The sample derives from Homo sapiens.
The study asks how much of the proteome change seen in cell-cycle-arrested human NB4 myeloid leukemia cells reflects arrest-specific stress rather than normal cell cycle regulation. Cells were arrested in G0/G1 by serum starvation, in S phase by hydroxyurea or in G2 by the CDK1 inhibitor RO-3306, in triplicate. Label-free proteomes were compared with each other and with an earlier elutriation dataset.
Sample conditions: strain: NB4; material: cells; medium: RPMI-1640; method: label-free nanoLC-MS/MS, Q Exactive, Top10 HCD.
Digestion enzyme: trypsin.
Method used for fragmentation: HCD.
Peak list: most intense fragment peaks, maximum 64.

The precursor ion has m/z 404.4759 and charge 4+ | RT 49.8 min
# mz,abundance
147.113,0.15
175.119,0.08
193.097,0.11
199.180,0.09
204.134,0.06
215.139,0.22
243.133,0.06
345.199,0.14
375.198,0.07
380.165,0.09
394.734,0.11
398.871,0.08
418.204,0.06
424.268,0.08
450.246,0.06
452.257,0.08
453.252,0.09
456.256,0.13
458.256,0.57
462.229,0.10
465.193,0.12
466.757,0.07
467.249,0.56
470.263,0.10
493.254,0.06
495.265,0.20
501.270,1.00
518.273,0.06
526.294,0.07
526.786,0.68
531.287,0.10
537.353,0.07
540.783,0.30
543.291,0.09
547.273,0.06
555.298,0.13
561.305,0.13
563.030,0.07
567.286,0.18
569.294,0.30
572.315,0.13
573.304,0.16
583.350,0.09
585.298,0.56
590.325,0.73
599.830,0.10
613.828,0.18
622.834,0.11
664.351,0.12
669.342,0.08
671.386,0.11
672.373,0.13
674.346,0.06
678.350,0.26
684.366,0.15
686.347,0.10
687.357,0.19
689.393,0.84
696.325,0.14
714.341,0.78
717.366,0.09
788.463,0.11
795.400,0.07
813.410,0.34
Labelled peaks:
m/z 147.113: y1
m/z 590.325: y5
m/z 689.393: y6
m/z 345.199: y6++
m/z 788.463: y7
m/z 394.734: y7++
m/z 458.256: y12+++
m/z 501.270: y13+++
m/z 243.133: b2
m/z 583.350: b5
m/z 572.315: y5-H2O
m/z 671.386: y6-H2O
m/z 450.246: y8-H2O++
m/z 452.257: b4-H2O
m/z 215.139: a2
m/z 456.256: int(ARID)
Sequences that fit: {"IEARIDEVVSRAEK": "near certain"}
Chemical formula: C68H119N21O24
Monoisotopic mass: 1613.8737 Da
Precursor error: +0.5 ppm
Matched intensity: 37%
Observed mass: 1613.874 Da
Order not fixed by the main ion series: A3-I5, D6-E7, S10-E13